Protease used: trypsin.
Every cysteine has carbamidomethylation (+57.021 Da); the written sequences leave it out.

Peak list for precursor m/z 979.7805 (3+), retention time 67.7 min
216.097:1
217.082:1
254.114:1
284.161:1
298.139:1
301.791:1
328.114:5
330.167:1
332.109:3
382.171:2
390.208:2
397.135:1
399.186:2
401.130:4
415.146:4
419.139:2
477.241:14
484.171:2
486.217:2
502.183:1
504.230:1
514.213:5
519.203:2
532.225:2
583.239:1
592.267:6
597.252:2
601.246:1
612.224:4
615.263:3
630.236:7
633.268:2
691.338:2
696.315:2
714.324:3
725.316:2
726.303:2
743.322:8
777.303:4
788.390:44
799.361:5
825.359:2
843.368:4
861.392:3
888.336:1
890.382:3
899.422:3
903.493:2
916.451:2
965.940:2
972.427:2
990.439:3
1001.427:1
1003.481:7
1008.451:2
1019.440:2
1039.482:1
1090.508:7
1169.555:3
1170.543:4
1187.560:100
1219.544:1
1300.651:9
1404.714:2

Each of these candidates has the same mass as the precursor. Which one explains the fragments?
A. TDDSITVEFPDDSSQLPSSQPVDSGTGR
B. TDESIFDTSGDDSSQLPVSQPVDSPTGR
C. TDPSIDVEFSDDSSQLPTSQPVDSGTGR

Chosen: A (TDDSITVEFPDDSSQLPSSQPVDSGTGR). The b and y ions that match come to 17 for A, 1 for B and 8 for C.

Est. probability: 99%
Identified fragments: y4 = 390.208, y5 = 477.241, y6 = 592.267, y7 = 691.338, y8 = 788.390, y9 = 916.451, y10 = 1003.481, y11 = 1090.508, y12 = 1187.560, y13 = 1300.651, b2 = 217.082, b3 = 332.109, b4 = 419.139, b5 = 532.225, b6 = 633.268, b8 = 861.392, b9 = 1008.451, y9-NH3 = 899.422, y12-H2O = 1169.555, y12-NH3 = 1170.543, b4-H2O = 401.130, b5-H2O = 514.213, b6-H2O = 615.263, b7-H2O = 714.324, b8-H2O = 843.368, b9-H2O = 990.439, a5 = 504.230, internal SQ = 216.097, internal PDD = 328.114, internal TVE = 330.167, internal PVDS = 399.186, internal PDDS = 415.146, internal PDDSSQ = 630.236